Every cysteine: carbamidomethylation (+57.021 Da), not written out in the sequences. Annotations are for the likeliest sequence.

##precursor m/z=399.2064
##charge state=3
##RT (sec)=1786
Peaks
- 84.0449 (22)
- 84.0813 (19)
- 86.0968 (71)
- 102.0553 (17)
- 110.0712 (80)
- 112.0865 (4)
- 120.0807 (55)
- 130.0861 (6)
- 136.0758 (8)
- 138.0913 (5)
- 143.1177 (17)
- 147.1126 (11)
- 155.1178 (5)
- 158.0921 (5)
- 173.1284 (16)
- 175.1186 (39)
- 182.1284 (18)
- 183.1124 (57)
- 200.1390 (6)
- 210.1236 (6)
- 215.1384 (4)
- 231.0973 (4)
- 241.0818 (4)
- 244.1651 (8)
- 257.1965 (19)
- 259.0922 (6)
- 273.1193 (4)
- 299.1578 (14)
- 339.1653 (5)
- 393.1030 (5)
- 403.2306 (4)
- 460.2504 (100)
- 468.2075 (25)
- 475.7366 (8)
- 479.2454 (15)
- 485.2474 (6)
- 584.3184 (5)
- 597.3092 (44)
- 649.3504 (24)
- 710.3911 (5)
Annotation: 84.0449 is immonium E-H2O | 86.0968 is immonium L/I | 102.0553 is immonium E | 110.0712 is immonium H | 112.0865 is immonium R-NH3 | 158.0921 is y1-NH3 | 175.1186 is y1 | 200.1390 is a2 | 210.1236 is b2-H2O | 231.0973 is int. EE-CO | 241.0818 is int. EE-H2O | 259.0922 is int. EE | 273.1193 is y2-NH3 | 299.1578 is y5^2 | 339.1653 is b3-H2O | 403.2306 is y3 | 460.2504 is y4 | 468.2075 is b4-H2O | 475.7366 is y8-H2O^2 | 597.3092 is y5 | 710.3911 is y6
Candidate sequences:
- QVEEIHGLDR | confident
Precursor mass error: -1.6 ppm | Bonds covered: 5 of 9 | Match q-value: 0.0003 | Neutral mass: 1194.597 Da | Residues the ladder does not order: Q1-E4, L8-D9

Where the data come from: The sample was prepared from Schistosoma mansoni. Conditions of this sample: material: esophageal fragment of adult worm; time: adult, 45 days after mouse infection. The sample was digested using trypsin. Spectra were acquired on Q Exactive HF.